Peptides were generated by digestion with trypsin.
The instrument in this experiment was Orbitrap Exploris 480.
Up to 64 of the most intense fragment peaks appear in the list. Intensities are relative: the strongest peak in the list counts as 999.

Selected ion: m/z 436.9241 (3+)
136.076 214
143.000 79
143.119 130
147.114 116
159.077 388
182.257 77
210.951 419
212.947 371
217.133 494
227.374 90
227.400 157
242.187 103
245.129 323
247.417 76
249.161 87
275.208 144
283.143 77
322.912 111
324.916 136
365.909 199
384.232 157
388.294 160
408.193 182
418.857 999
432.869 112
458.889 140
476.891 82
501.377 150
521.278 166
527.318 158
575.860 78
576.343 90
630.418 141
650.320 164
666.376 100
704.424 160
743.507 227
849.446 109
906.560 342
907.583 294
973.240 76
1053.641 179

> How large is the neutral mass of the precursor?
Subtract 1.00728 from the m/z and multiply the result by 3: 1307.750 Da.

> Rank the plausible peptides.
SAPFYLELLKK
Estimated confidence: 0.99
Competing matches: none

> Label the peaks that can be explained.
{"y1": 147.114, "y2": 275.208, "y3": 388.294, "y4": 501.377, "y5": 630.418, "y6": 743.507, "y7": 906.560, "y8": 1053.641, "y8++": 527.318, "y9+++": 384.232, "b2": 159.077, "int(PFY)": 408.193, "int(PFYL)": 521.278, "int(PFYLE)": 650.320, "Imm-Y": 136.076}